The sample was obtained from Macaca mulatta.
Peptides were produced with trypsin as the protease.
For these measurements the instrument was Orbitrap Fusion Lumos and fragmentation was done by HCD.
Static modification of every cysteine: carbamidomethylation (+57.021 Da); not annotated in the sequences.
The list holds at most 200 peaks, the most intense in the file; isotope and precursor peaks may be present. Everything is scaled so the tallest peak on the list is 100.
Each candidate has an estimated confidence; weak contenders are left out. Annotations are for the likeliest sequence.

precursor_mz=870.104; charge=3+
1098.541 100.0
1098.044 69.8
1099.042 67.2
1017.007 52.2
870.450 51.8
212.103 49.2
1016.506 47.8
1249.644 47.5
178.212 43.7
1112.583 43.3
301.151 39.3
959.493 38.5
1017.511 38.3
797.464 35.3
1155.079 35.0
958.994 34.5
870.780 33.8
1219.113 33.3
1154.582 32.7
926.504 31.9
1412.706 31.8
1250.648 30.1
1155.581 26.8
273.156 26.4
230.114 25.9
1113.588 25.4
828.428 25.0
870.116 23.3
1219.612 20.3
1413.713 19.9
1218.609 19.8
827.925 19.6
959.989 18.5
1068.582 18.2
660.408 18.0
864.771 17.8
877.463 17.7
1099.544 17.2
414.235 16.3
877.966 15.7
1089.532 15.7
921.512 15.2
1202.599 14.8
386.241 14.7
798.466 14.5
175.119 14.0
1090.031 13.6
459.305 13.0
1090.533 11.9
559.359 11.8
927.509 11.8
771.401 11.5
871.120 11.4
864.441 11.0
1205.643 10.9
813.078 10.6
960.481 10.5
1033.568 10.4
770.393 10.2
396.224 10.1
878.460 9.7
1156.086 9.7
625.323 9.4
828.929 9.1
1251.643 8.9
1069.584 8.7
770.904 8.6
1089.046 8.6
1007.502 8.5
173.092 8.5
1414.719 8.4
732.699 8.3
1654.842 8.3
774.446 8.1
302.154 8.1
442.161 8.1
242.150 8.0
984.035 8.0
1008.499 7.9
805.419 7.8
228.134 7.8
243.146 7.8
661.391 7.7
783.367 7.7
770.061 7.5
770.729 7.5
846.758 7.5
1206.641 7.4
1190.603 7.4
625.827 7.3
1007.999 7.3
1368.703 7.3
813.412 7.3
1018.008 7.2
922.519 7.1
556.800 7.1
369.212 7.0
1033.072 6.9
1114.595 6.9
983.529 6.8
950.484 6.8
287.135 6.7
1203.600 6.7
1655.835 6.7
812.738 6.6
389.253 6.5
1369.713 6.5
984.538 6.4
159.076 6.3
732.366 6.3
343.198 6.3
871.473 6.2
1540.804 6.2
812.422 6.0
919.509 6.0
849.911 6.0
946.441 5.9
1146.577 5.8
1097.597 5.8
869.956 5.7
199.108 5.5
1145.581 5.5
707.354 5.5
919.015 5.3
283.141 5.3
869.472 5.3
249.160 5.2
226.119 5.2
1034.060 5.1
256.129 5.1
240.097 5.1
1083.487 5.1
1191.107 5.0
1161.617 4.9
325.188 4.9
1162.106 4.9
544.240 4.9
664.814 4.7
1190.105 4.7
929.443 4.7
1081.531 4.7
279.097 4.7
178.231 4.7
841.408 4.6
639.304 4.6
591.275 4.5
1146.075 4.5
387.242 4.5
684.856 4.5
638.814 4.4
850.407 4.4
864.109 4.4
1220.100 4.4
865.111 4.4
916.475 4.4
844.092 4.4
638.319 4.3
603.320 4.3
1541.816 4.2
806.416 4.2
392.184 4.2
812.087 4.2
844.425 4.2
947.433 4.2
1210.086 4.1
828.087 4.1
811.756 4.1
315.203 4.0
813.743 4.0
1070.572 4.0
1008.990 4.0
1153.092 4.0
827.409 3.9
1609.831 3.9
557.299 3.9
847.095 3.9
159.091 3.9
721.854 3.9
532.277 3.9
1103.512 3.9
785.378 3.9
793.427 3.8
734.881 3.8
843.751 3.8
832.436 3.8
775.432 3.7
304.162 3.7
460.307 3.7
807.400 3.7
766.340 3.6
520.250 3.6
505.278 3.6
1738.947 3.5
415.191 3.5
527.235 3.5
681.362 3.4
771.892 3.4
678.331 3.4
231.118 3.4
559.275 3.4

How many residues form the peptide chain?
22 residues long.

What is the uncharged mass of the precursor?
2607.290 Da, which is the difference m/z − 1.00728 multiplied by 3.

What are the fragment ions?
175.119: y1 +R; 389.253: y3 +TL; 559.359: y5 +GL; 660.408: y6 +T; 797.464: y7 +H; 926.504: y8 +E; 1112.583: y9 +W; 556.800: y9++; 1249.644: y10 +H; 625.323: y10++; 1412.706: y11 +Y; 1540.804: y12 +K; 770.904: y12++; 1654.842: y13 +N; 827.925: y13++; 877.463: y14++ +V; 958.994: y15++ +Y; 1016.506: y16++ +D; 1098.044: y17++ +Y; 1154.582: y18++ +L; 1190.105: y19++ +A; 1218.609: y20++ +G; 812.738: y20+++; 173.092: b2 +AT; 230.114: b3 +G; 301.151: b4 +A; 414.235: b5 +L; 950.484: y15-NH3++; 1007.502: y16-H2O++; 1089.532: y17-NH3++; 1145.581: y18-H2O++; 1210.086: y20-NH3++; 212.103: b3-H2O; 283.141: b4-H2O; 396.224: b5-H2O; 273.156: a4; 386.241: a5; 864.109: parent-H2O+++; 159.076: int(TG); 242.150: int(GAL); 243.146: int(NK); 279.097: int(YD); 343.198: int(TGAL); 392.184: int(LYD); 442.161: int(YDY); 505.278: int(YVNK); 159.091: immonium W; 231.118: b3 M+1; 302.154: b4 M+1; 387.242: a5 M+1; 557.299: y9++ M+1; 625.827: y10++ M+1; 771.401: y12++ M+1; 798.466: y7 M+1; 813.078: y20+++ M+1; 813.412: y20+++ M+2; 813.743: y20+++ M+3; 828.428: y13++ M+1; 828.929: y13++ M+2; 864.441: parent-H2O+++ M+1; 864.771: parent-H2O+++ M+2; 865.111: parent-H2O+++ M+3; 877.966: y14++ M+1; 878.460: y14++ M+2; 927.509: y8 M+1; 959.493: y15++ M+1; 959.989: y15++ M+2; 1007.999: y16-H2O++ M+1; 1008.499: y16-H2O++ M+2; 1017.007: y16++ M+1; 1017.511: y16++ M+2; 1018.008: y16++ M+3; 1090.031: y17-NH3++ M+1; 1090.533: y17-NH3++ M+2; 1098.541: y17++ M+1; 1099.042: y17++ M+2; 1099.544: y17++ M+3; 1113.588: y9 M+1; 1114.595: y9 M+2; 1146.075: y18-H2O++ M+1; 1146.577: y18-H2O++ M+2; 1155.079: y18++ M+1; 1155.581: y18++ M+2; 1156.086: y18++ M+3; 1190.603: y19++ M+1; 1191.107: y19++ M+2; 1219.113: y20++ M+1; 1219.612: y20++ M+2; 1250.648: y10 M+1; 1251.643: y10 M+2; 1413.713: y11 M+1; 1414.719: y11 M+2; 1541.816: y12 M+1; 1655.835: y13 M+1

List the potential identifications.
ATGALYDYVNKYHWEHTGLTLR 99%